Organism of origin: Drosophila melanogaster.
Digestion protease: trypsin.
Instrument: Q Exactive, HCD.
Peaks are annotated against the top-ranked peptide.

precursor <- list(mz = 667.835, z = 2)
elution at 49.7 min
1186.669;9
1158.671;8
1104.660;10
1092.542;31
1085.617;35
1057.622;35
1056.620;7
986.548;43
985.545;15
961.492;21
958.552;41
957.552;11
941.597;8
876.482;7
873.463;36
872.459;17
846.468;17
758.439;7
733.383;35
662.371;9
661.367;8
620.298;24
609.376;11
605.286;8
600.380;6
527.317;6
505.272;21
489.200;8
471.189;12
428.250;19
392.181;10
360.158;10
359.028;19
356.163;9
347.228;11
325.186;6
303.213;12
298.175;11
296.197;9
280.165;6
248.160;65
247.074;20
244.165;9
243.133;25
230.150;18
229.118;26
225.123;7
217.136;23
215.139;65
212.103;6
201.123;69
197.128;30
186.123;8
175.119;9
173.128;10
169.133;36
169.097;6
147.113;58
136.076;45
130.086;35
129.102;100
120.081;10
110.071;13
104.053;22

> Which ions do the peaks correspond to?
y1 147.113, y2 303.213, y4 505.272, y5 620.298, y6 733.383, y7 846.468, y8 961.492, y9 1092.542, b2 243.133, b4 489.200, y1-H2O 129.102, y1-NH3 130.086, b2-H2O 225.123, b3-H2O 356.163, b4-H2O 471.189, a2 215.139, int IMD 360.158, imm. M 104.053

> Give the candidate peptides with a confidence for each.
EIMDIIDSDRK (confidence 99%)